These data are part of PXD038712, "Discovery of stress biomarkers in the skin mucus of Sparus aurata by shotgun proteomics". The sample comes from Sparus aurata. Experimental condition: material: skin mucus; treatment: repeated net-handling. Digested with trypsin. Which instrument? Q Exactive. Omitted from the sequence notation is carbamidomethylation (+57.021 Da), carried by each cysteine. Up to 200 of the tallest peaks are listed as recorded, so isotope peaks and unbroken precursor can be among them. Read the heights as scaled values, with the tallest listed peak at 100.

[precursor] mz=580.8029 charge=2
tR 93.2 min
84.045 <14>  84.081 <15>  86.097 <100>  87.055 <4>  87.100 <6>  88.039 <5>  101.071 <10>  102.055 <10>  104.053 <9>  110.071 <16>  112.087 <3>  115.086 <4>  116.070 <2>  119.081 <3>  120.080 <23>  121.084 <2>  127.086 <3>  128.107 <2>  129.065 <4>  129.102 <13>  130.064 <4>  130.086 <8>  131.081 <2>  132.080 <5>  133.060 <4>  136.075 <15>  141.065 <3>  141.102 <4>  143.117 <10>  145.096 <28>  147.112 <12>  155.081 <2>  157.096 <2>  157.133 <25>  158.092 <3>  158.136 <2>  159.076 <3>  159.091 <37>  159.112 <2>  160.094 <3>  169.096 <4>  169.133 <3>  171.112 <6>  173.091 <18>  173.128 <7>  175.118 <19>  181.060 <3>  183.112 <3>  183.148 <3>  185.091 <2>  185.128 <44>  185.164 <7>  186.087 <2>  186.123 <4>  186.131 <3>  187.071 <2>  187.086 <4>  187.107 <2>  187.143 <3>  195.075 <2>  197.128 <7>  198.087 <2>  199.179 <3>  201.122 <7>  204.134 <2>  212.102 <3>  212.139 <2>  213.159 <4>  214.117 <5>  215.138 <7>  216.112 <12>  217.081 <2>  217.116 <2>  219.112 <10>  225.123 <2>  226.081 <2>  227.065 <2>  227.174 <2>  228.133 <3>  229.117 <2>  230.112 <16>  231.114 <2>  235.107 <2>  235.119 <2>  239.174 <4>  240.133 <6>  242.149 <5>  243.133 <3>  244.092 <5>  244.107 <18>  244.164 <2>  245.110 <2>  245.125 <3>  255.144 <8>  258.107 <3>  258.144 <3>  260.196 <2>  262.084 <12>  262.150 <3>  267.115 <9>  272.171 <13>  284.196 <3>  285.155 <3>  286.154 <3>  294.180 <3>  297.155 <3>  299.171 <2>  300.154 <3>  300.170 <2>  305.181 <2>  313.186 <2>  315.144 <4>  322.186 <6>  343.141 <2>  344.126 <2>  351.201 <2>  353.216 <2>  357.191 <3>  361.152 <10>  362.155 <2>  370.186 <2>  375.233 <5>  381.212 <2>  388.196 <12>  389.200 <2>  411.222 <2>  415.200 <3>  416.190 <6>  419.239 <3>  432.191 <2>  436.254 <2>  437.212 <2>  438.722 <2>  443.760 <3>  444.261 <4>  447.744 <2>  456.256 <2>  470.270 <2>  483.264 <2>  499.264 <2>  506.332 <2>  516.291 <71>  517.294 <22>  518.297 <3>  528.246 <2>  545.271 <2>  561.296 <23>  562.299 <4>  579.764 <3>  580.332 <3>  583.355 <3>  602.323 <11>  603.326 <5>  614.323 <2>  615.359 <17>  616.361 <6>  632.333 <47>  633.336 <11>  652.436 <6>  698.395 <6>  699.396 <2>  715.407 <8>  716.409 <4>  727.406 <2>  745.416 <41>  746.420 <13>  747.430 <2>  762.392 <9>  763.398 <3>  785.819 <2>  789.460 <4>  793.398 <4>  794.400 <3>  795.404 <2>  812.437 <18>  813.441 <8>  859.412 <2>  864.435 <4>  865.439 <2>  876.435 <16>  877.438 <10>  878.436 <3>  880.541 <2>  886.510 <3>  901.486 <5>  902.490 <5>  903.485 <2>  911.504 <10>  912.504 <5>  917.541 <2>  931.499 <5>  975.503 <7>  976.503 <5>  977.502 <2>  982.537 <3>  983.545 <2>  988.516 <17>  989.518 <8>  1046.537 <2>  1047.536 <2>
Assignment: TAGWLAGELSR - 90%
Chemical formula: C51H81N15O16
Mass error: -6.3 ppm
Intensity explained: 36%
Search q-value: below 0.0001
Source protein: RNA helicase (DDX19B, A0A671WUS6)
Position in protein: 358-368
Residues whose order the peaks leave open: T1-A2, G7-E8
Annotated peaks: 84.045 is imm. E-H2O, 86.097 is imm. L/I, 87.100 is imm. L/I+i, 102.055 is imm. E, 112.087 is imm. R-NH3, 145.096 is a2, 155.081 is b2-H2O, 158.092 is y1-NH3, 159.091 is imm. W, 160.094 is imm. W+i, 173.091 is b2, 175.118 is y1, 212.102 is b3-H2O, 230.112 is b3, 231.114 is b3+i, 242.149 is int. LAG, 245.125 is y2-NH3, 258.107 is int. AGE, 262.150 is y2, 300.154 is int. GEL, 315.144 is int. AGW, 357.191 is int. GWL, 375.233 is y3, 388.196 is a4, 389.200 is a4+i, 416.190 is b4, 561.296 is y5, 562.299 is y5+i, 614.323 is y6-H2O, 632.333 is y6, 633.336 is y6+i, 727.406 is y7-H2O, 745.416 is y7, 746.420 is y7+i, 747.430 is y7+2i, 931.499 is y8, 988.516 is y9, 989.518 is y9+i